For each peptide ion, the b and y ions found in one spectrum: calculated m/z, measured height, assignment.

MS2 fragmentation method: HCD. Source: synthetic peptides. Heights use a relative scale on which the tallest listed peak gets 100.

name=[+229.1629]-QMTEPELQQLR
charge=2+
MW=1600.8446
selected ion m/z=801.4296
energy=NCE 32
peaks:
175.12 | 58 y1
288.20 | 6 y2
358.23 | 97 b1
416.26 | 7 y3
489.27 | 41 b2
544.32 | 7 y4
590.32 | 28 b3
657.40 | 40 y5
719.36 | 100 b4
786.45 | 4 y6
816.41 | 3 b5
883.50 | 85 y7
945.45 | 43 b6
1012.54 | 12 y8
1058.54 | 19 b7
1113.59 | 26 y9
1186.60 | 12 b8
1244.63 | 36 y10
1314.66 | 6 b9
1427.74 | 9 b10

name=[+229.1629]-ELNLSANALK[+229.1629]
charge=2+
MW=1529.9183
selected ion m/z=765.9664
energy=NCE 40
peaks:
359.21 | 100 b1
376.28 | 74 y1
472.30 | 42 b2
473.30 | 10 y7++
489.36 | 32 y2
560.40 | 26 y3
586.34 | 86 b3
674.44 | 26 y4
699.42 | 37 b4
745.48 | 21 y5
786.46 | 35 b5
832.51 | 40 y6
857.49 | 20 b6
945.59 | 14 y7
971.54 | 33 b7
1042.57 | 30 b8
1059.64 | 15 y8
1155.66 | 12 b9
1172.72 | 13 y9

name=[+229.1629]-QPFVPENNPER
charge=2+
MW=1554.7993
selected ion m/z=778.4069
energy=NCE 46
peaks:
175.12 | 61 y1
304.16 | 3 y2
358.23 | 100 b1
401.21 | 27 y3
428.20 | 4 y7++
455.28 | 14 b2
515.26 | 7 y4
602.35 | 37 b3
629.30 | 18 y5
701.42 | 15 b4
758.34 | 3 y6
855.40 | 19 y7
927.51 | 1 b6
954.46 | 4 y8
1101.53 | 3 y9
1198.59 | 10 y10

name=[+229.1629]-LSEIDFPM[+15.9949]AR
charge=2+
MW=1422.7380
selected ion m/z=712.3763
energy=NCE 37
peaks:
175.12 | 22 y1
246.16 | 10 y2
343.25 | 20 b1
430.29 | 10 b2
490.24 | 1 y4
559.33 | 27 b3
637.31 | 12 y5
672.41 | 11 b4
787.44 | 100 b5
934.51 | 24 b6
1031.56 | 2 b7
1081.50 | 2 y9

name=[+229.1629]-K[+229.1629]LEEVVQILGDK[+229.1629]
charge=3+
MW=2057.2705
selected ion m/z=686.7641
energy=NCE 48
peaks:
294.22 | 7 b1++
350.76 | 5 b2++
376.28 | 38 y1
415.28 | 37 b3++
479.80 | 100 b4++
491.30 | 6 y2
529.34 | 38 b5++
548.32 | 29 y3
578.87 | 14 b6++
587.43 | 7 b1
642.90 | 8 b7++
661.41 | 19 y4
700.51 | 3 b2
774.49 | 7 y5
829.55 | 7 b3
902.55 | 3 y6
958.60 | 13 b4
1001.62 | 1 y7
1057.67 | 6 b5
1156.73 | 2 b6

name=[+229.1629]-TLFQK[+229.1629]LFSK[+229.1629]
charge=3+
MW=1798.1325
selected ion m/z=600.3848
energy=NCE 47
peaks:
331.22 | 99 b1
376.28 | 100 y1
444.30 | 78 b2
463.31 | 80 y2
538.85 | 36 b5++
540.86 | 10 y5++
591.37 | 57 b3
595.39 | 14 b6++
604.89 | 9 y6++
610.38 | 71 y3
668.92 | 8 b7++
678.43 | 14 y7++
719.43 | 41 b4
723.46 | 54 y4
734.97 | 9 y8++

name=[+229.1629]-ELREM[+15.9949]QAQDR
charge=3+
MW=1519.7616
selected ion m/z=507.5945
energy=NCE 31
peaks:
175.12 | 100 y1
359.21 | 25 b1
489.24 | 25 y4
581.79 | 25 y9++
616.32 | 12 b8++
617.30 | 25 y5
673.83 | 100 b9++